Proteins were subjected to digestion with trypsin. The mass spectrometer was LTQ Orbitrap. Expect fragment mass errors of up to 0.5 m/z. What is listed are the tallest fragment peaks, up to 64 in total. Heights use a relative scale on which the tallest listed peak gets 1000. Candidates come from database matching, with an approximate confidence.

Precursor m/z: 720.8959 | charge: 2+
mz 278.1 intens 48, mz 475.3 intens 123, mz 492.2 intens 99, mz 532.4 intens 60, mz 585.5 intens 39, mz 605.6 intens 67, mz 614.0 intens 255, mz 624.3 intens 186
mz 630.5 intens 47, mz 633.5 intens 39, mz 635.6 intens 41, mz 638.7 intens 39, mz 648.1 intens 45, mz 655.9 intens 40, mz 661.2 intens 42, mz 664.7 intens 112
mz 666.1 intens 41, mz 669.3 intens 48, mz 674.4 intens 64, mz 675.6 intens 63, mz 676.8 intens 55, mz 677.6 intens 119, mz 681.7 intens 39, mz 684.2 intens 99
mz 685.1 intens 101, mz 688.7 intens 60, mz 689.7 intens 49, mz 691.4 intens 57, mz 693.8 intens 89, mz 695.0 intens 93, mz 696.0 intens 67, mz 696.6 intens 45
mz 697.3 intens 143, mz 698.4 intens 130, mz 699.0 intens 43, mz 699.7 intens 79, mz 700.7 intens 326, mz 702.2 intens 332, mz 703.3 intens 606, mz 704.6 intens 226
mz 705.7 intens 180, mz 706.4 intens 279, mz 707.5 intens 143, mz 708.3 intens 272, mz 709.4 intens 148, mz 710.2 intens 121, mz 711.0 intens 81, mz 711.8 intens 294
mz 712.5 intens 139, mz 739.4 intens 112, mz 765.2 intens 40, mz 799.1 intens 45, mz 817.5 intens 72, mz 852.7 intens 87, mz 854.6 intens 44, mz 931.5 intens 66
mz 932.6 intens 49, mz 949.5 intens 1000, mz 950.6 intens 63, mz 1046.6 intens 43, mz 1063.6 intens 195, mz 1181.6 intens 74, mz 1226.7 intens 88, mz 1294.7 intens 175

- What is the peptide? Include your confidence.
  LTYNPLDNHLLK (99%)

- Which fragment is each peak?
  624.3 = y5+; 739.4 = y6+; 852.7 = y7+; 949.5 = y8+; 1063.6 = y9+; 532.4 = y9++; 1226.7 = y10+; 614.0 = y10++; 492.2 = b4+; 817.5 = b7+; 1181.6 = b10+; 1294.7 = b11+; 1046.6 = y9-NH3+; 674.4 = a6+; 475.3 = y8++ or b4-NH3+; 711.8 = precursor-H2O++; 950.6 = y8+ iso1

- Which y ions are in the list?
  y5, y6, y7, y8, y9 and y10.

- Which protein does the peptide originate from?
  Protein EMP46 (EMP46, Q12396), residues 211 to 222.

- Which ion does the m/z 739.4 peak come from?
  m/z 739.4 corresponds to y6+, i.e. the last 6 residues (DNHLLK), charge 1+.